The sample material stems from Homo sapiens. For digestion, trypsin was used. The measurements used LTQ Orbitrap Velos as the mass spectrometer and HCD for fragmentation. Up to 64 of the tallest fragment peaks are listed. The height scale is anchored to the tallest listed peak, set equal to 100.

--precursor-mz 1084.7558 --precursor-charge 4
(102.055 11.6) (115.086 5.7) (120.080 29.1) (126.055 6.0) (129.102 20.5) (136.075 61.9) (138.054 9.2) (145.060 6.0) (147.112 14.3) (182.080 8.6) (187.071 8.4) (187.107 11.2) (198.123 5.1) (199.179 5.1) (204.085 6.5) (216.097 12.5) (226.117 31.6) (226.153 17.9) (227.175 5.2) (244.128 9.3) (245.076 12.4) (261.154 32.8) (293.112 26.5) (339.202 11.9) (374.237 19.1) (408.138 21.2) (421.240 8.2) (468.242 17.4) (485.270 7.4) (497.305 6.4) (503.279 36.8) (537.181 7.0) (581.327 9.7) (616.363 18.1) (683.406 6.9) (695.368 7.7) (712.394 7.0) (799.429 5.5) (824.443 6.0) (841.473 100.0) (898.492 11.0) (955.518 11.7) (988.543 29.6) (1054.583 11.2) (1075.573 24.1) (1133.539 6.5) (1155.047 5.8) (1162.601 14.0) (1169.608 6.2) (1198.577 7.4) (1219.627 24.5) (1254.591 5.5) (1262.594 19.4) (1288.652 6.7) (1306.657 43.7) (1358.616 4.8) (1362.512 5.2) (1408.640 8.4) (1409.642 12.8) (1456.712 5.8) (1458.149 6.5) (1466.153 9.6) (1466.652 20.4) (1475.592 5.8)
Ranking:
1) TNPKGTISVGVDATDLFDRYDEEYEDVSGSSFPQIEINK: 90%
Modified residues: none
Chemical formula: C189H287N47O70
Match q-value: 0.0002
Source protein: DnaJ homolog subfamily C member 11 (DNAJC11, Q9NVH1)
Protein's organism: Homo sapiens
Peak assignments: immonium E = 102.055 | immonium F = 120.080 | y1-H2O+ = 129.102 | immonium Y = 136.075 | int. SG = 145.060 | y1+ = 147.112 | int. DA = 187.071 | int. SV = 187.107 | int. PQ-CO = 198.123 | b2+ = 216.097 | int. PQ = 226.117 | int. PK = 226.153 | y2-NH3+ = 244.128 | int. DE = 245.076 | y2+ = 261.154 | int. EY = 293.112 | int. PQI = 339.202 | y3+ = 374.237 | int. YDE = 408.138 | y7++ = 421.240 | int. PQIE = 468.242 | y4-H2O+ = 485.270 | int. PKGTI = 497.305 | y4+ = 503.279 | int. YDEE = 537.181 | int. PQIEI = 581.327 | y5+ = 616.363 | b7-NH3+ = 695.368 | b7+ = 712.394 | b8+ = 799.429 | y7-NH3+ = 824.443 | y7+ = 841.473 | b9+ = 898.492 | b10+ = 955.518 | y8+ = 988.543 | b11+ = 1054.583 | y9+ = 1075.573 | b21++ = 1133.539 | y10+ = 1162.601 | b12+ = 1169.608 | y11+ = 1219.627 | b23++ = 1262.594 | y12-H2O+ = 1288.652 | y12+ = 1306.657 | b25++ = 1408.640 | b15+ = 1456.712 | b26++ = 1466.153 | b26++ isotope = 1466.652